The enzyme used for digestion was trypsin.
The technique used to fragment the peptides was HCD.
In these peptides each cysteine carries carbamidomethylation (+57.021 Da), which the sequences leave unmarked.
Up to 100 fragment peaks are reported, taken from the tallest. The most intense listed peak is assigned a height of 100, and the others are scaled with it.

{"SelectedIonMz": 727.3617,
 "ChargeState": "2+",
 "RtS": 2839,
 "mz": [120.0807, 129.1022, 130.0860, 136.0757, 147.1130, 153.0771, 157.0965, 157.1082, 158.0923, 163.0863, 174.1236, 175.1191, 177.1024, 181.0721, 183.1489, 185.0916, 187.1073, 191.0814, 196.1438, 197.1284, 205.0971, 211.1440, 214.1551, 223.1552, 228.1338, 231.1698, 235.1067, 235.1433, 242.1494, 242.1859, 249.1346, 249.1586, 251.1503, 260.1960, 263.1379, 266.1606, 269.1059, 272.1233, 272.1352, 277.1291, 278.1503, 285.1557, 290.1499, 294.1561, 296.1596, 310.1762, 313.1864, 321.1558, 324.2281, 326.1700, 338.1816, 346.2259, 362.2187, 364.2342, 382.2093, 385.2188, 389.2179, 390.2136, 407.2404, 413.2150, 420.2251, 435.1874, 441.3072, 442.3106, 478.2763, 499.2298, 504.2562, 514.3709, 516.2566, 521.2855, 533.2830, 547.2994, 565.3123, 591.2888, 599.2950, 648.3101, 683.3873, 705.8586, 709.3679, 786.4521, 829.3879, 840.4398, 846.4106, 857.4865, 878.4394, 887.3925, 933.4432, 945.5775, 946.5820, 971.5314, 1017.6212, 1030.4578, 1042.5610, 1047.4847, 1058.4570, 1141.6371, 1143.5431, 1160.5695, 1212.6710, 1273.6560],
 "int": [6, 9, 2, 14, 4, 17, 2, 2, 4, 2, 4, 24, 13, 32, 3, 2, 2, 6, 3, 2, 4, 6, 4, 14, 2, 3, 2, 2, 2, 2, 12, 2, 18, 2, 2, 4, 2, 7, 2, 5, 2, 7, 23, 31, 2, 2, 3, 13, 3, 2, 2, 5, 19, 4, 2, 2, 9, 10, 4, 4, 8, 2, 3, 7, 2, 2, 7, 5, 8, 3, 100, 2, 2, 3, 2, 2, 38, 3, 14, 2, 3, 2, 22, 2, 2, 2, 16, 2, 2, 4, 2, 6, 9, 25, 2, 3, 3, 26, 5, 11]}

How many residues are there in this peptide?
A total of 12 residues.

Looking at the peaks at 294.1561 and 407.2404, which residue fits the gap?
Observed 113.0843, residue mass 113.0841, matched to leucine or isoleucine (L/I).

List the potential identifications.
(carb)-HLLNSPTDPFNR, near certain, 99%

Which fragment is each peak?
F immonium at 120.0807; a1 at 153.0771; int. SP-CO at 157.0965; y1-H2O at 157.1082; y1-NH3 at 158.0923; y1 at 175.1191; b1 at 181.0721; int. SP at 185.0916; int. LN at 228.1338; a2 at 266.1606; y2-NH3 at 272.1352; b2 at 294.1561; b3 at 407.2404; b4-NH3 at 504.2562; y4-NH3 at 516.2566; b4 at 521.2855; y4 at 533.2830; b5-NH3 at 591.2888; y5 at 648.3101; y7-NH3 at 829.3879; y7 at 846.4106; y8 at 933.4432; y9-NH3 at 1030.4578; y9 at 1047.4847; y10-NH3 at 1143.5431; y10 at 1160.5695; y11 at 1273.6560